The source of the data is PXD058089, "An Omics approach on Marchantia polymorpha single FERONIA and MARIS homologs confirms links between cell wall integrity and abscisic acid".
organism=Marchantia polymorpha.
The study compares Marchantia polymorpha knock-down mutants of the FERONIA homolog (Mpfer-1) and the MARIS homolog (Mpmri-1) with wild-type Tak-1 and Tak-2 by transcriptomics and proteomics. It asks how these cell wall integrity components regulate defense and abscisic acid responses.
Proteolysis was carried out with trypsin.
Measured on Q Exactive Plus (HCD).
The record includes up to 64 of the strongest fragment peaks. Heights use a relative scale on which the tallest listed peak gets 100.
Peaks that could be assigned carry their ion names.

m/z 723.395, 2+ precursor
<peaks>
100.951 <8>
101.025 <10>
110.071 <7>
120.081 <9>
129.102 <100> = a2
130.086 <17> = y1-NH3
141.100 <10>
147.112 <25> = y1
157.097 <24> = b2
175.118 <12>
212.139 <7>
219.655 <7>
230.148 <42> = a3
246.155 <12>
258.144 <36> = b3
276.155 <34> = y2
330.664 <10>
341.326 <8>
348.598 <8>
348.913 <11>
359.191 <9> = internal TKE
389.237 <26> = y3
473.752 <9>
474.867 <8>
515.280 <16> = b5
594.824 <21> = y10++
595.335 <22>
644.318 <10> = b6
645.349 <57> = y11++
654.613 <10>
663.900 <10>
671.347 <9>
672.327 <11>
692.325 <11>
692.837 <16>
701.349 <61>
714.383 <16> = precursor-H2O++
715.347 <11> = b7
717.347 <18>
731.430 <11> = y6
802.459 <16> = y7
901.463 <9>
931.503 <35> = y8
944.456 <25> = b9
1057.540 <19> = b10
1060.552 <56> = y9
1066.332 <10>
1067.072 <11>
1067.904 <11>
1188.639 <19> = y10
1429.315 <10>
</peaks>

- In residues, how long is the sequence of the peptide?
  Residues: 13.

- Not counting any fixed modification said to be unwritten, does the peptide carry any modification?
  None.

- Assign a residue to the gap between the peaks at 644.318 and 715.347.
  Observed 71.029, residue mass 71.037, matched to alanine (A).

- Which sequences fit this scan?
    GVTKEEATQIIEK (confidence 0.99)

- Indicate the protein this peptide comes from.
  Ribosomal protein L7/L12 C-terminal domain-containing protein (AXG93_638s1270, A0A176W557), residues 322 to 334 (shared; other genes: 1).

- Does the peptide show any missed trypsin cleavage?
  Missed cleavage count: 1; located after K4.

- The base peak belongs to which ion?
  The peak at m/z 129.102 is a2: the first 2 residues (GV), charge 1+, minus CO.

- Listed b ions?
  b2, b3, b5, b6, b7, b9 and b10.